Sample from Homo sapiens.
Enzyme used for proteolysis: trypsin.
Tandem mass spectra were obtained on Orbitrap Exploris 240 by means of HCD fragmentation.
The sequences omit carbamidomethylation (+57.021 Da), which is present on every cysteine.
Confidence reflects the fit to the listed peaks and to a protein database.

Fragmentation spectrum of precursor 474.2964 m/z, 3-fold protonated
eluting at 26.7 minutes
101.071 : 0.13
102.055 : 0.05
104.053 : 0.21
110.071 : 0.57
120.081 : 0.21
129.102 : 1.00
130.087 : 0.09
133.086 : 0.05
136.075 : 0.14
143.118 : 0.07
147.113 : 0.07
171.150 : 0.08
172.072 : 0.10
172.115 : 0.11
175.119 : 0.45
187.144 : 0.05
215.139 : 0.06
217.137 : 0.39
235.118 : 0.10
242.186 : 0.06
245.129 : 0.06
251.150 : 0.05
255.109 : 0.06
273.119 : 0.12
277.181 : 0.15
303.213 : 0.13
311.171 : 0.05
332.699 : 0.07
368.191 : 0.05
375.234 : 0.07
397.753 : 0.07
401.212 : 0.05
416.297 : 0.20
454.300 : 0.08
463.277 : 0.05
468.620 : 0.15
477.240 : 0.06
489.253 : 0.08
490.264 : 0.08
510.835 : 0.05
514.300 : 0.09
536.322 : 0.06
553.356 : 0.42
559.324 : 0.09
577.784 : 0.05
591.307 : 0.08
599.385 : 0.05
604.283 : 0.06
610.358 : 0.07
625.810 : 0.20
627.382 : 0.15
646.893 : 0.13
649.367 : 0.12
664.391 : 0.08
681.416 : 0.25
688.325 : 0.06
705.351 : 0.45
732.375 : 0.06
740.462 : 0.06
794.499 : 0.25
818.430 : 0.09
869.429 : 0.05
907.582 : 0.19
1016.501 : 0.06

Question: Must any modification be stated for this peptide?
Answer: The answer is no.

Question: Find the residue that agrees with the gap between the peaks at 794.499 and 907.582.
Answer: Taking the difference yields 113.083, in agreement with leucine or isoleucine (L/I), residue mass 113.084.

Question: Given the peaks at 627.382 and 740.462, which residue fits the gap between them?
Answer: Delta = 113.080; match: leucine or isoleucine (L/I) (residue mass 113.084).

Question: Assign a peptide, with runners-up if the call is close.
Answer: KGNTLLLQHLKR 99%

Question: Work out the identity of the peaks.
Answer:
101.071 Q immonium
110.071 H immonium
172.072 int. GN
175.119 y1
187.144 int. TL-CO
215.139 int. TL
242.186 int. LK
251.150 int. HL
255.109 int. GNT-H2O
273.119 int. GNT
277.181 y4 2+
303.213 y2
332.699 y5-NH3 2+
397.753 y6 2+
401.212 b4
416.297 y3
468.620 p-NH3 3+
510.835 y8 2+
514.300 b5
553.356 y4
599.385 a6
610.358 b6-NH3
627.382 b6
646.893 y11 2+
664.391 y5-NH3
681.416 y5
740.462 b7
794.499 y6
907.582 y7

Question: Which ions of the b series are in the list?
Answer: b4, b5, b6 and b7.

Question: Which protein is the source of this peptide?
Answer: Ubiquitin-conjugating enzyme E2 Q1 (UBE2Q1, Q7Z7E8), residues 140 to 151.

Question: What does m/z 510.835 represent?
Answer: m/z 510.835 is identified as y8 2+, representing the last 8 residues (LLLQHLKR), charge 2+.

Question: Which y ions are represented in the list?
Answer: y1, y2, y3, y4, y5, y6, y7, y8 and y11.